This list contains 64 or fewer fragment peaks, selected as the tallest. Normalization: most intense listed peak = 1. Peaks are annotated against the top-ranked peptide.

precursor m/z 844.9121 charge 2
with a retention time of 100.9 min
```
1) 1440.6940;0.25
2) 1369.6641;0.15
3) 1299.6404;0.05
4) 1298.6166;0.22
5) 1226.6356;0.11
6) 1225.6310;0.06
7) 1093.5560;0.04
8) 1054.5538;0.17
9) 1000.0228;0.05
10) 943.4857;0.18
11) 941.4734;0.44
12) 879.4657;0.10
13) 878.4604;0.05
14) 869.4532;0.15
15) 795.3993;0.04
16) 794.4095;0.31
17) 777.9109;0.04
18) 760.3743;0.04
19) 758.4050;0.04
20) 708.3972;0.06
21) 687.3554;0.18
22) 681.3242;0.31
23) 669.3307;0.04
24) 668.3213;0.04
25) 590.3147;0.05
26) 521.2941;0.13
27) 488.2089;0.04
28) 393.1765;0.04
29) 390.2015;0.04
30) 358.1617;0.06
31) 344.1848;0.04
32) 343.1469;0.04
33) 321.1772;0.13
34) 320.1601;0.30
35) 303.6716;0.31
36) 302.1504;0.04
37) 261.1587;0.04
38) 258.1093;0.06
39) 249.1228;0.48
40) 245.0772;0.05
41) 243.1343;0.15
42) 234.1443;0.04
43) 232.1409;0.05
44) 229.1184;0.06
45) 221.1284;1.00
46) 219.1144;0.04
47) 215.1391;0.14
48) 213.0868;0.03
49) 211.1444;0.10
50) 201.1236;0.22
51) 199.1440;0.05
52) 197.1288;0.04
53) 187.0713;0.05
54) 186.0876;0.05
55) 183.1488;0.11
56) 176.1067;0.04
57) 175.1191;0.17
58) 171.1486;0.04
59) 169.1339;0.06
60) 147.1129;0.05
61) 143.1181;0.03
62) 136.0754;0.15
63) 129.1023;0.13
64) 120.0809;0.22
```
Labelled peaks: y1 +K at 147.1129; y2 +S at 234.1443; y3 +S at 321.1772; y5 +SL at 521.2941; y6 +C[+57.0215] at 681.3242; y7 +I at 794.4095; y8 +F at 941.4734; y9 +L at 1054.5538; y11 +DE at 1298.6166; y12 +A at 1369.6641; y13 +A at 1440.6940; b2 +TF at 249.1228; b3 +A at 320.1601; y1-H2O at 129.1023; b3-H2O at 302.1504; b5-H2O at 488.2089; a2 at 221.1284; int. AD at 187.0713; int. SL at 201.1236; int. EL-CO at 215.1391; int. FA at 219.1144; int. EL at 243.1343; int. DE at 245.0772; int. AAD at 258.1093; int. LF at 261.1587; int. DEL at 358.1617; int. ELF at 390.2015; imm. F at 120.0809
Proposed sequence: TFAADELFIC[+57.0215]SLSSK
Posterior probability: 0.99
Alternatives: n/a
Mass error: -1.8 ppm
Intensity explained: 66%
Cleavages seen: 11 of 14
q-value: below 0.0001
From protein: Glutamate synthase large subunit (gltB, A0AAX1K0V6)
Protein positions: 181-195
Organism: Streptococcus mutans
Observed mass: 1687.810 Da

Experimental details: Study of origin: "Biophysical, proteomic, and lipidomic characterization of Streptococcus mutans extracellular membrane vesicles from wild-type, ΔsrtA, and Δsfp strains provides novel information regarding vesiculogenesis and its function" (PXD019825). Material from Streptococcus mutans serotype C was analysed. Conditions of this sample: material: cytoplasmic membrane; medium: Terleckyj defined medium; genotype: wild type. The protease here was trypsin. Source instrument: Q Exactive HF.